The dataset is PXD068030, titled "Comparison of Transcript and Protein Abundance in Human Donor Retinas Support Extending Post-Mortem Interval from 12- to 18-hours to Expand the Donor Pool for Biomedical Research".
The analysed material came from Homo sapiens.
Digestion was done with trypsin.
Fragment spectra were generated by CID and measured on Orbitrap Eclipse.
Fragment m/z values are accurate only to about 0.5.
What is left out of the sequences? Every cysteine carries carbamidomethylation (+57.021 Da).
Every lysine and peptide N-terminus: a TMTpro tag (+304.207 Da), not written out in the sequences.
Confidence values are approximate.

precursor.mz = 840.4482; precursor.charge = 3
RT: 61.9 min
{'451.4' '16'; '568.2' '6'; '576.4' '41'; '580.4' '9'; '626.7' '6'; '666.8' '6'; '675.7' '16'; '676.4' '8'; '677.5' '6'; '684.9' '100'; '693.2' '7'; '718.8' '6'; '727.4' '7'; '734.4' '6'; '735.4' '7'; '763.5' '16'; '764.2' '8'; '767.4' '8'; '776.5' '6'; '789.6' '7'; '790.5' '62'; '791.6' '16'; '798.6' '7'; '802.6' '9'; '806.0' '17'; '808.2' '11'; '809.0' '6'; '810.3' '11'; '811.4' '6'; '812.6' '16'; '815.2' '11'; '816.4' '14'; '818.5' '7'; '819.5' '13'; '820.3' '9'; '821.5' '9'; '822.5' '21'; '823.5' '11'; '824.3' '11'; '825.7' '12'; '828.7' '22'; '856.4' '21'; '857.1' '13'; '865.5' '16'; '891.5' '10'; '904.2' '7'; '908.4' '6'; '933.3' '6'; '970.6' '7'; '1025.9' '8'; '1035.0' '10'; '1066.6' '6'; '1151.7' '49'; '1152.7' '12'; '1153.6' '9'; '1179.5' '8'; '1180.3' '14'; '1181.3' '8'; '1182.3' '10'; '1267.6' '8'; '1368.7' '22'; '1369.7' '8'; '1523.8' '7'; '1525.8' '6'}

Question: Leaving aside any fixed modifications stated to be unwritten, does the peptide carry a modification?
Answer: None to report.

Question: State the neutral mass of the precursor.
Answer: 2518.323 Da [(m/z − 1.00728) × 3].

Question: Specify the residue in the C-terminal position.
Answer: Lysine, written K.

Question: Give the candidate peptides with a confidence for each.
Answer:
- GMQLSGSTSNTPYTPLEK | firm, 99%

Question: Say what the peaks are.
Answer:
451.4	y1
576.4	y7 2+
580.4	y2
684.9	b11 2+
727.4	y10 2+
734.4	b4
790.5	y4
791.6	y4 iso1
806.0	b13-H2O 2+
812.6	y12-H2O 2+
815.2	b13 2+
856.4	b14-H2O 2+
865.5	b14 2+
891.5	y5
970.6	b16 2+
1035.0	b17 2+
1066.6	b8
1151.7	y7
1152.7	y7 iso1
1267.6	b10
1368.7	b11
1369.7	b11 iso1

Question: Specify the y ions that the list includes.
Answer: y1, y2, y4, y5, y7 and y10.